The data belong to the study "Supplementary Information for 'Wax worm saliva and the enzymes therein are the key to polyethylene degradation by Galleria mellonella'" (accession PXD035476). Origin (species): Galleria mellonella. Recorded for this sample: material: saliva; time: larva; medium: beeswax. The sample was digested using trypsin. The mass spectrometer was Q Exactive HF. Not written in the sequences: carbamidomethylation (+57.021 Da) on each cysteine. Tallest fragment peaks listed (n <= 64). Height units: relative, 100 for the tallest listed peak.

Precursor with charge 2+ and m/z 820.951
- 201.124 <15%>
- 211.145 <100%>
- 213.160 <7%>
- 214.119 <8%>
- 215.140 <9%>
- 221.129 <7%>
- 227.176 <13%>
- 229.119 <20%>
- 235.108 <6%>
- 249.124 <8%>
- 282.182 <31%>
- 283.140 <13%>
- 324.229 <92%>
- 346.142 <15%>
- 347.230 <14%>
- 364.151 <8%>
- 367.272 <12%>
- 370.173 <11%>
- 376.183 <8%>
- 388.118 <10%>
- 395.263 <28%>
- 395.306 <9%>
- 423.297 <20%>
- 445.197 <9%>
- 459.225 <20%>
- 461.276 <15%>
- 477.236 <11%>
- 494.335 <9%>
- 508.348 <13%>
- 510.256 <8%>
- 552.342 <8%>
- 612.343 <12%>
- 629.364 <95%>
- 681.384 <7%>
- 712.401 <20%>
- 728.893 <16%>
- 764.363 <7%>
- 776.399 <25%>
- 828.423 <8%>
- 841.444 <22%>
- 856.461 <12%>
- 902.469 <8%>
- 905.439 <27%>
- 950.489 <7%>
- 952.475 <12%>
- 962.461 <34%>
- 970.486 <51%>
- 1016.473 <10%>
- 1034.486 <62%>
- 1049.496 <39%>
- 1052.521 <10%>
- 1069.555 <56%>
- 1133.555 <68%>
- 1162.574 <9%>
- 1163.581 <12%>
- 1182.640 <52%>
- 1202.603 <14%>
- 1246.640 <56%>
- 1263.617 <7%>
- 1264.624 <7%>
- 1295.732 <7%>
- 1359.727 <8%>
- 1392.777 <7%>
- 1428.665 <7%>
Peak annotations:
347.230 y3
461.276 y4
629.364 y6
776.399 y7
905.439 y8
1034.486 y9
1133.555 y10
1246.640 y11
1359.727 y12
728.893 y13++
282.182 b3
395.263 b4
508.348 b5
612.343 y6-NH3
712.401 y7-CH4SO
841.444 y8-CH4SO
970.486 y9-CH4SO
1016.473 y9-H2O
1069.555 y10-CH4SO
1182.640 y11-CH4SO
1295.732 y12-CH4SO
1392.777 y13-CH4SO
367.272 a4
283.140 int PAN
324.229 int LPI
370.173 int PANS
423.297 int PILV
552.342 int PILVE
681.384 int PILVEE
Top hit: ALPILVEEM[Oxidation]PANSLK
Conf.: secure
Other contenders: -
PTMs: oxidation on M9
Chemical formula: C73H125N17O23S
Explained intensity: 64%
Bonds covered: 10 of 14
Order not shown by the fragments: A1-L2, P10-A11, S13-K15
Further peaks fit a co-eluting peptide: IDFTISPTTCQLDK, charge 2, m/z 819.91; its peaks: b2 229.119, b4 477.236, y6 764.363, y8 962.461, y9 1049.496, y10 1162.574